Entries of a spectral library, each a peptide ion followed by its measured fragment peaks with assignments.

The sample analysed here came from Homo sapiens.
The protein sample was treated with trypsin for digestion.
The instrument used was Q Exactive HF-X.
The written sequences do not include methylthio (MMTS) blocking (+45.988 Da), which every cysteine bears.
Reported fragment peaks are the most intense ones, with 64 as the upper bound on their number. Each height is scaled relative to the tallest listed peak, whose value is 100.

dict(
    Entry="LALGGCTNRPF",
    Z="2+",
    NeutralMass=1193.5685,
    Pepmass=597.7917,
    peaks=[
    (897.370,100,"y8"),
    (227.231,75),
    (185.128,53,"b2"),
    (840.348,36,"y7"),
    (1010.449,32,"y9"),
    (157.133,29,"a2"),
    (634.326,20,"y5"),
    (783.334,14,"y6"),
    (816.436,12),
    (171.113,10,"int. LG"),
    (533.277,10,"y4"),
    (302.781,9),
    (760.396,9),
    (211.824,8),
    (145.622,8),
    (595.954,7),
    (238.062,7)
]
)
Confidence: 0.99

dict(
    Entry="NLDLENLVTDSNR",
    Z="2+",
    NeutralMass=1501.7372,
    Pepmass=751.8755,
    peaks=[
    (227.381,100),
    (544.293,97),
    (1166.479,50),
    (774.451,48),
    (592.268,45,"y5"),
    (240.135,36),
    (1047.504,34,"y9"),
    (1087.574,28),
    (227.406,26),
    (691.339,22,"y6"),
    (228.134,19,"b2"),
    (909.331,19),
    (343.162,18,"b3"),
    (593.552,18),
    (1275.619,17,"y11"),
    (1148.473,17),
    (918.467,15,"y8"),
    (568.190,15),
    (585.549,15),
    (343.775,14),
    (240.798,14),
    (130.229,13)
]
)
Confidence: 0.99

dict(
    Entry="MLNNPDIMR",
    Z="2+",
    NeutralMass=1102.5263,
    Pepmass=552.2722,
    peaks=[
    (217.138,100,"a2"),
    (859.411,78,"y7"),
    (631.324,73,"y5"),
    (226.436,50),
    (745.371,36,"y6"),
    (419.244,32,"y3"),
    (104.053,29,"M immonium"),
    (350.120,28),
    (172.115,27),
    (332.109,25),
    (175.119,24,"y1"),
    (245.133,22,"b2"),
    (215.139,21),
    (842.379,21,"y7-NH3"),
    (356.161,19),
    (187.144,18),
    (226.464,15),
    (249.072,14),
    (270.145,13),
    (972.493,11,"y8"),
    (534.271,11,"y4"),
    (306.159,11,"y2"),
    (469.724,10),
    (746.363,10),
    (346.126,9),
    (870.381,9),
    (229.092,8,"int. NN"),
    (203.138,8),
    (417.200,7),
    (197.128,7),
    (129.102,7),
    (228.135,7,"int. LN"),
    (359.177,7,"b3"),
    (728.342,7,"y6-NH3"),
    (201.070,7),
    (221.078,6),
    (973.481,6),
    (413.182,6),
    (428.192,6),
    (212.068,6),
    (604.905,6),
    (316.167,6,"y5^2+"),
    (184.072,6),
    (107.557,6),
    (364.406,6),
    (304.185,5),
    (449.832,5),
    (491.639,5)
]
)
Confidence: 0.99